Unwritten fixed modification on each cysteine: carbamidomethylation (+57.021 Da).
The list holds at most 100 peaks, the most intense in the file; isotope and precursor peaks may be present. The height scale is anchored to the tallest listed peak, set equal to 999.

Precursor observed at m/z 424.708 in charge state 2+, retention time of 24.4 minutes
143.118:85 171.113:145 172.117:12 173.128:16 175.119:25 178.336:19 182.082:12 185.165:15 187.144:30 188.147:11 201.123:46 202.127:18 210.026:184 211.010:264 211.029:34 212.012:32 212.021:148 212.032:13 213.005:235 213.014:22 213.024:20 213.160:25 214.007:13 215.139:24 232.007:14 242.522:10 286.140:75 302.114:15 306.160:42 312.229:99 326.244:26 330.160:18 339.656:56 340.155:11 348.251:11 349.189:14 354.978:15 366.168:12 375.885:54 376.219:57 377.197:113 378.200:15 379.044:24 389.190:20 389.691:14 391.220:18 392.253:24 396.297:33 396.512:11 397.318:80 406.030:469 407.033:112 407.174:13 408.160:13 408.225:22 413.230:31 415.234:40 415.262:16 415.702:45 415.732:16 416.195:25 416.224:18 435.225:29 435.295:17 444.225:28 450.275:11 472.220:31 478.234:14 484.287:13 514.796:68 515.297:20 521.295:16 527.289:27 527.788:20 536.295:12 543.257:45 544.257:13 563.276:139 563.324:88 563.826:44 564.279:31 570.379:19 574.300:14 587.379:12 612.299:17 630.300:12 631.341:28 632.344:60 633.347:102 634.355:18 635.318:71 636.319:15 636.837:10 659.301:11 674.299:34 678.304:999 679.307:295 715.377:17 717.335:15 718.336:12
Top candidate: AVDWAMR
Estimated confidence: 99%
Alternatives: none close
PTMs: none | Elemental formula: C37H57N11O10S | Theoretical neutral mass: 847.4011 Da | Explained intensity: 41% | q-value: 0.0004 | Protein match: Aspartyl/glutamyl-tRNA(Asn/Gln) amidotransferase subunit B (gatB, Q9RF06) | Location: 55-61 | Organism: Staphylococcus aureus | Precursor neutral mass: 847.401 Da
Fragment annotation:
m/z 143.12: a2
m/z 171.11: b2
m/z 172.12: b2 isotope
m/z 175.12: y1
m/z 286.14: b3
m/z 306.16: y2
m/z 339.66: y5++
m/z 340.16: y5++ isotope
m/z 377.20: y3
m/z 378.20: y3 isotope
m/z 389.19: y6++
m/z 389.69: y6++ isotope
m/z 415.70: precursor-H2O++
m/z 416.20: precursor-NH3++
m/z 444.23: a4
m/z 472.22: b4
m/z 543.26: b5
m/z 544.26: b5 isotope
m/z 563.28: y4
m/z 564.28: y4 isotope
m/z 674.30: b6
m/z 678.30: y5
m/z 679.31: y5 isotope

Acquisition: The sample was obtained from Staphylococcus aureus. The sample: strain: USA300 JE2; material: cells; medium: tryptic soy agar with 100 mM MgCl2; time: 24 h growth; extract: streptavidin enrichment of probe-labelled proteins. Proteins were digested with trypsin. Precursors were fragmented using CID; instrument: LTQ Orbitrap.